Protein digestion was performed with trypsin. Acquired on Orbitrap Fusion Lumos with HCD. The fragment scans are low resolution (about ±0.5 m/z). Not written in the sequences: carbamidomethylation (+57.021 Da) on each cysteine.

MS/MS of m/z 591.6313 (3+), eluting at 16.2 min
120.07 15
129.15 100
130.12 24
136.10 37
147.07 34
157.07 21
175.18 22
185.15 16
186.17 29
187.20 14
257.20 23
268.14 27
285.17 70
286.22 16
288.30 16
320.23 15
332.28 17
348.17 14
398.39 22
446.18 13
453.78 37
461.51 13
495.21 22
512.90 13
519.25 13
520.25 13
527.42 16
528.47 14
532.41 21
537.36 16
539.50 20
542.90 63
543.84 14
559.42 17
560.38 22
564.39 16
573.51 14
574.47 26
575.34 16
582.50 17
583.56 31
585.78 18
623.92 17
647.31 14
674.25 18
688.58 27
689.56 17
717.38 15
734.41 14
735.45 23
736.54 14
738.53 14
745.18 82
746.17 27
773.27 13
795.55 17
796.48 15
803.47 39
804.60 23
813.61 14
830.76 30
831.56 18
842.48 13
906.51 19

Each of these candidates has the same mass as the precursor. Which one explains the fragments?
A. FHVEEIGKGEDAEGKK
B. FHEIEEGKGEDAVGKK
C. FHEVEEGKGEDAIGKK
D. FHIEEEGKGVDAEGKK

Answer: D
Matched b and y ions: 10 for A, 12 for B, 7 for C and 17 for D.

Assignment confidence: high, 99%
What each peak is:
129.15 → y1-H2O
745.18 → y14++
285.17 → b2
542.90 → y15+++
803.47 → y8
147.07 → y1
688.58 → y13++
257.20 → a2 or y2-H2O
804.60 → y8 M+1
398.39 → b3
532.41 → y5
585.78 → precursor-H2O+++
559.42 → y11++
623.92 → y12++
332.28 → y3
527.42 → b4
120.07 → imm F
813.61 → y15++
647.31 → y6
842.48 → b7